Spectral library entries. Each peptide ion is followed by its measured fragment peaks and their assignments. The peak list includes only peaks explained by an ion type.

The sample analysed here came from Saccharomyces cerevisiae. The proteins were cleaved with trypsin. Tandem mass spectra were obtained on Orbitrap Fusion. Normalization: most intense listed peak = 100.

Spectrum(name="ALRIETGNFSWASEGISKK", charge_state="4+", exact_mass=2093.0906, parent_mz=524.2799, mz=[819.457, 748.420, 159.091, 855.469, 583.358, 532.346, 741.425, 546.789, 1005.538, 362.240, 246.124, 274.118, 620.323, 661.389, 1092.572, 341.230, 216.134, 503.273, 157.133, 410.232, 555.361, 494.762, 275.207, 684.406, 374.715, 705.859, 1072.542, 1071.562, 801.443, 1089.569, 756.385, 501.772, 827.477, 454.315, 230.129, 838.442, 837.459, 643.376, 159.077, 666.398, 730.412, 243.133, 419.235, 512.319, 322.192, 536.283, 747.865, 723.416, 217.081, 172.071, 258.122], relInt=[100, 83, 65, 62, 51, 38, 36, 35, 28, 27, 25, 23, 23, 22, 22, 22, 21, 21, 20, 19, 17, 12, 12, 11, 11, 11, 10, 10, 10, 10, 9, 9, 9, 9, 8, 8, 8, 7, 7, 7, 7, 7, 7, 7, 7, 7, 6, 6, 6, 6, 6], annotation=["y8+", "y7+", "Imm-W", "b8+", "b5+", "y5+", "b7+", "y10++", "y9+", "y3+", "internal SW-CO", "internal SW", "y11++", "y6+", "y10+", "b3+", "internal SK", "y9++", "a2+", "y8++", "a5+", "y9-NH3++", "y2+", "b6+", "y7++", "y13++", "b10-NH3+", "b10-H2O+", "y8-H2O+", "b10+", "y14++", "b9++", "a8+", "b4+", "internal WA-CO", "b8-NH3+", "b8-H2O+", "y6-H2O+", "internal TG", "b6-H2O+", "y7-H2O+", "internal IE", "b8-H2O++", "internal LRIE", "y6-H2O++", "b10-H2O++", "y14-NH3++", "b7-H2O+", "internal SE", "internal GN", "internal WA"])
Match probability: 0.99